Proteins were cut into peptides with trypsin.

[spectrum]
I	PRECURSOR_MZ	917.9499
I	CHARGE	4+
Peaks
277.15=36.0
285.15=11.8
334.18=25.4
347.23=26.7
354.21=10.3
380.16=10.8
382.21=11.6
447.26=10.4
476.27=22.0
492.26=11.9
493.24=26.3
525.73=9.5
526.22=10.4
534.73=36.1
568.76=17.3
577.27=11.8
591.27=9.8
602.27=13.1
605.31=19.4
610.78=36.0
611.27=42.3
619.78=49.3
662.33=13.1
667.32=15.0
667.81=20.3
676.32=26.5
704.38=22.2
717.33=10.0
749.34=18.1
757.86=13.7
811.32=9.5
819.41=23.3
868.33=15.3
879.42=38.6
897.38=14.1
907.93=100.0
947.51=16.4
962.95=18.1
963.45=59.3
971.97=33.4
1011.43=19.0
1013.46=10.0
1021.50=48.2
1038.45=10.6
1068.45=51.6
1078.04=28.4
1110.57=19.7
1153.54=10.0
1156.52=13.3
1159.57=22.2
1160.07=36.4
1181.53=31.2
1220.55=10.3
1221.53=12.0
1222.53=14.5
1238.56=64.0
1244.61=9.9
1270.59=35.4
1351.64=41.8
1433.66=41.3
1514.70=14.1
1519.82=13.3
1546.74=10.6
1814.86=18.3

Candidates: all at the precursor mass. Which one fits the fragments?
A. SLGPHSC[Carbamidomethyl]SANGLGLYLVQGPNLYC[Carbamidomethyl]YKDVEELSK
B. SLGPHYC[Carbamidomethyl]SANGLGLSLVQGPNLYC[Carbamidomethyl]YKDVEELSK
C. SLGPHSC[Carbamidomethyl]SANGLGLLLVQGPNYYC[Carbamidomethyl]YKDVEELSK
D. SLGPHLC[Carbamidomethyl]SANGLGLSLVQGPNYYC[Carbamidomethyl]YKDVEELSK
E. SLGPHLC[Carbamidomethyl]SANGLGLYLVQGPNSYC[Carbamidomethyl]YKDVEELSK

A, which is SLGPHSC[Carbamidomethyl]SANGLGLYLVQGPNLYC[Carbamidomethyl]YKDVEELSK. A count of matched b and y ions gives 32 for A, 20 for B, 23 for C, 11 for D and 11 for E.

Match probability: 0.99
Fragment matches: 907.93 -> y15 2+; 1238.56 -> b13; 963.45 -> y16-NH3 2+; 1068.45 -> b11; 619.78 -> b13 2+; 1021.50 -> y17 2+; 611.27 -> b13-NH3 2+; 1351.64 -> b14; 1433.66 -> y11; 879.42 -> y14 2+; 1160.07 -> y19 2+ M+1; 534.73 -> b11 2+; 610.78 -> b13-H2O 2+; 277.15 -> internal LY; 1270.59 -> y10; 971.97 -> y16 2+; 1181.53 -> b12; 1078.04 -> y18 2+; 347.23 -> y3; 676.32 -> b14 2+; 334.18 -> internal GLY; 819.41 -> y7; 704.38 -> y6; 1159.57 -> y19 2+; 476.27 -> y4; 667.81 -> b14-NH3 2+; 1110.57 -> y9; 605.31 -> y5; 1011.43 -> b10; 1814.86 -> y15; 962.95 -> y16-H2O 2+; 749.34 -> b15-NH3 2+; 947.51 -> y8; 667.32 -> b14-H2O 2+; 1222.53 -> b13-NH3 M+1; 1514.70 -> b15; 897.38 -> b9; 757.86 -> b15 2+; 1221.53 -> b13-NH3; 492.26 -> b5; 285.15 -> internal NGL; 382.21 -> internal VQGP; 1546.74 -> y12; 447.26 -> internal LGLY; 526.22 -> b11-H2O 2+ M+1; 1220.55 -> b13-H2O; 1153.54 -> a12; 717.33 -> y11 2+; 1244.61 -> y21 2+; 591.27 -> b12 2+; 525.73 -> b11-H2O 2+